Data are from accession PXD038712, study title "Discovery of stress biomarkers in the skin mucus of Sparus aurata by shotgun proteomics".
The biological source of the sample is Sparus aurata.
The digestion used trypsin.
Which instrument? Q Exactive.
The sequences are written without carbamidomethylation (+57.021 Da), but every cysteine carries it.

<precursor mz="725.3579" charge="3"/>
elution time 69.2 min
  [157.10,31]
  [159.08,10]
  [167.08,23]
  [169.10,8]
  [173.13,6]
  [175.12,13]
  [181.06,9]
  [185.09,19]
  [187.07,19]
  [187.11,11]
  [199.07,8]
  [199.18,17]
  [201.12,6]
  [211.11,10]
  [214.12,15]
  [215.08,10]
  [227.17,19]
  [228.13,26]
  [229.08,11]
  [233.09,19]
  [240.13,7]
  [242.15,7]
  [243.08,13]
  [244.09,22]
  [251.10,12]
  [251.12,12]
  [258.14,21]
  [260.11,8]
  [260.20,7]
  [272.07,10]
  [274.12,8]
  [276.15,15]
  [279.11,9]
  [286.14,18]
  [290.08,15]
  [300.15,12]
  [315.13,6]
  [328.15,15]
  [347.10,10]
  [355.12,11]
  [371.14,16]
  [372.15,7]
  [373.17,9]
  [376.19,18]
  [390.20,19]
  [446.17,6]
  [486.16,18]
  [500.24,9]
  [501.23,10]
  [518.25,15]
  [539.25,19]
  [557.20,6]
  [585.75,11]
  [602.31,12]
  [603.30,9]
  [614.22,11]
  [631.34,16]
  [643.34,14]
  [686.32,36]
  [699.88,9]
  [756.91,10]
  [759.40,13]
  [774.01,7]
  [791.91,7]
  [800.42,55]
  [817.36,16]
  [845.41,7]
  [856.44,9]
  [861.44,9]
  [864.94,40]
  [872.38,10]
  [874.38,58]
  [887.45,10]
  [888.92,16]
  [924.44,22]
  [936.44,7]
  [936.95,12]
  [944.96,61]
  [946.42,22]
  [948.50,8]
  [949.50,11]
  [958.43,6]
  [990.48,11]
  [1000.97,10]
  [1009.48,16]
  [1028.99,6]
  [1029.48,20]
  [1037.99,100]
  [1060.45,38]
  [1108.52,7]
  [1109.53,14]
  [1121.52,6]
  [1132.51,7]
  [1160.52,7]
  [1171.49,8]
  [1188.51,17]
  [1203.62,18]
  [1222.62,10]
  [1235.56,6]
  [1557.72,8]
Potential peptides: {"VGECESNIRELQQLQNEK": "firm, 99%"}
PTMs: only the fixed ones | Theoretical neutral mass: 2173.0433 Da | Intensity explained: 39% | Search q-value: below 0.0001 | Protein match: non-specific serine/threonine protein kinase (STK10, A0A671X4Z8) | Residues: 941-958 | Protein's organism: Sparus aurata | Residues the ladder does not order: R9-L11, E17-K18
What each peak is: 157.10: b2, 251.12: y4-NH3 2+, 258.14: a3, 276.15: y2, 286.14: b3, 347.10: int GEC, 372.15: int QNE, 373.17: y3-NH3, 390.20: y3, 446.17: b4, 500.24: y4-H2O, 501.23: y4-NH3, 518.25: y4, 557.20: b5-H2O, 631.34: y5, 643.34: y10 2+, 699.88: y11 2+, 756.91: y12 2+, 759.40: y6, 791.91: y13-NH3 2+, 800.42: y13 2+, 864.94: y14 2+, 887.45: y7, 936.44: y15-NH3 2+, 936.95: y15-NH3 2+ isotope, 944.96: y15 2+, 1000.97: y16-NH3 2+, 1009.48: y16 2+, 1028.99: y17-H2O 2+, 1029.48: y17-NH3 2+, 1037.99: y17 2+
Another precursor seems to contribute: EMQDAGMFYSNR, charge 2, m/z 724.80; its peaks: 175.12: y1, 376.19: y3, 539.25: y4, 686.32: y5, 817.36: y6, 874.38: y7, 1060.45: y9, 1188.51: y10